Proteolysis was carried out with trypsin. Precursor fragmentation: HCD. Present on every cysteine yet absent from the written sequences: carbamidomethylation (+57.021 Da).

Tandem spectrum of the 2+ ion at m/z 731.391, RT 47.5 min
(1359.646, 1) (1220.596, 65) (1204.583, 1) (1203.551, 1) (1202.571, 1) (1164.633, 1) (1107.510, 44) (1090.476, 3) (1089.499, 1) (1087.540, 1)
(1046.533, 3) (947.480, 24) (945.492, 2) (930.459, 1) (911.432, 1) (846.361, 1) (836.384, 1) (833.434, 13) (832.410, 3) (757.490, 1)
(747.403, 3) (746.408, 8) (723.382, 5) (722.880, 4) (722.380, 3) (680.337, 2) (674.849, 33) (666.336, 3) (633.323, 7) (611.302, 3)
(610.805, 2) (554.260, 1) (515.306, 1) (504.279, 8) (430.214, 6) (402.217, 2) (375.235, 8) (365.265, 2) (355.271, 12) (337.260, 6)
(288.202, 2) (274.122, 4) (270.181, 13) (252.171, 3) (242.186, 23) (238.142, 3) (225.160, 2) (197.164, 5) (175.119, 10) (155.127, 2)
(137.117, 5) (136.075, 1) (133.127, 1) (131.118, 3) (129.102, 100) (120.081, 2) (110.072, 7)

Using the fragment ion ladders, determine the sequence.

The neutral mass calculated from the precursor m/z 731.391 and charge 2+ is 1460.767 Da.

y ions: C-terminus first, starting mass water plus a proton (19.018):
y1 175.119: +156.101 = R
y2 288.202: +113.083 = L/I
y3 375.235: +87.033 = S
y4 504.279: +129.044 = E
y5 633.323: +129.044 = E
y6 746.408: +113.085 = L/I
y7 833.434: +87.026 = S
y8 947.480: +114.046 = N
y9 1107.510: +160.030 = C(+57.02)
y10 1220.596: +113.086 = L/I
Beyond the last y ion, up to the whole peptide (MH+): 241.18 = possibly K + L/I

b series, read from the N-terminus, starting from a proton (1.007):
b2 242.186: +241.179 = possibly K + L/I
b3 355.271: +113.085 = L/I
b4 515.306: +160.035 = C(+57.02)
b? 1087.540: +572.234 = an unread stretch
Step from the last b ion to MH+ less water: 356.22 = an unread stretch

Sequence with mass gaps: [241.179]LCNSLEESLR. Any L could be I.

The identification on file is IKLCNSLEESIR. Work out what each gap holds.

241.179 = IK (calculated 241.179)
Total: 1460.766 Da calculated, 1460.767 Da from the precursor.

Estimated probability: 0.99
Ion assignments: {"175.119": "y1 +R", "288.202": "y2 +I", "375.235": "y3 +S", "504.279": "y4 +E", "633.323": "y5 +E", "746.408": "y6 +L", "833.434": "y7 +S", "947.480": "y8 +N", "1107.510": "y9 +C", "554.260": "y9^2", "1220.596": "y10 +L", "610.805": "y10^2", "674.849": "y11^2 +K", "242.186": "b2 +IK", "355.271": "b3 +L", "515.306": "b4 +C", "1087.540": "b9", "930.459": "y8-17", "1089.499": "y9-18", "1090.476": "y9-17", "666.336": "y11-17^2", "225.160": "b2-17", "337.260": "b3-18", "722.380": "precursor-18^2", "722.880": "precursor-17^2", "274.122": "int LC", "402.217": "int KLC", "611.302": "y10^2 M+1", "723.382": "precursor-17^2 M+1"}